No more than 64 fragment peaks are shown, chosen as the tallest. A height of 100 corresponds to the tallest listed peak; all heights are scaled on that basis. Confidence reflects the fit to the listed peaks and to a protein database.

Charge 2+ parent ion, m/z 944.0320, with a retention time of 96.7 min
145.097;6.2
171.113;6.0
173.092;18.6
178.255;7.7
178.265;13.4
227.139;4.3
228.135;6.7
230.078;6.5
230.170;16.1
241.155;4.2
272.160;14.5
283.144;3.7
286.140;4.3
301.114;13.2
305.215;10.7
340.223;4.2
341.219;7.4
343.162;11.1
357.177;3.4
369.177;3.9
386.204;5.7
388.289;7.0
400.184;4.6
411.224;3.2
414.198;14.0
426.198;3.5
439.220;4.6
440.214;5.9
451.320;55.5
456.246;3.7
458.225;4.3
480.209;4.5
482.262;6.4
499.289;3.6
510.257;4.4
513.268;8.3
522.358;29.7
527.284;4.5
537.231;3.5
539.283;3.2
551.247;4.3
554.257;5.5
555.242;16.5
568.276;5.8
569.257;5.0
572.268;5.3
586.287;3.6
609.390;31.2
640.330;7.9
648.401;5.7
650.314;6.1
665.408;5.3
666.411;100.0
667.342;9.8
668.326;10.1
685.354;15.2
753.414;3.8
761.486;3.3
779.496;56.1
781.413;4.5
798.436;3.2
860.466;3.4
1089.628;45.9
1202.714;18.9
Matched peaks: 145.097 [a2]; 171.113 [internal-AV]; 173.092 [b2]; 228.135 [internal-NL]; 230.078 [internal-DN]; 272.160 [b3]; 286.140 [internal-VAD]; 301.114 [internal-ADN]; 305.215 [intact tag]; 341.219 [internal-NLL]; 343.162 [internal-DNL]; 357.177 [internal-AVAD]; 400.184 [internal-VADN]; 414.198 [internal-ADNL]; 440.214 [b5-H2O]; 451.320 [y1]; 456.246 [internal-DNLL]; 458.225 [b5]; 522.358 [y2]; 554.257 [b6-H2O]; 555.242 [b6-NH3]; 572.268 [b6]; 609.390 [y3]; 648.401 [y4-H2O]; 666.411 [y4]; 667.342 [b7-H2O]; 668.326 [b7-NH3]; 685.354 [b7]; 761.486 [y5-H2O]; 779.496 [y5]; 781.413 [b8-NH3]; 798.436 [b8]; 1089.628 [y7]; 1202.714 [y8]
Proposed sequence: TAVADNLLFYLGSAK(+304.21)
Confidence in the match: confident
Formula: C81[13C]7H140N18[15N]2O25; Mass error: +1.1 ppm; Intensity explained: 77%; Bond coverage: 11 of 14; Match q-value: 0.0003; Protein match: Laminin subunit alpha-2 (Lama2, Q60675); Protein's organism: Mus musculus; Measured neutral mass: 1886.049 Da; Residues whose order the peaks leave open: T1-A2, A4-D5, F9-Y10

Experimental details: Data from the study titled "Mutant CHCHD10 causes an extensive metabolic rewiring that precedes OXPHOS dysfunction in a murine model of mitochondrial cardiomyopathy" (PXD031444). This sample is of Mus musculus origin. Sample details: material: heart. The peptides come from proteins digested with trypsin. Instrument and fragmentation method: Orbitrap Fusion Lumos, HCD.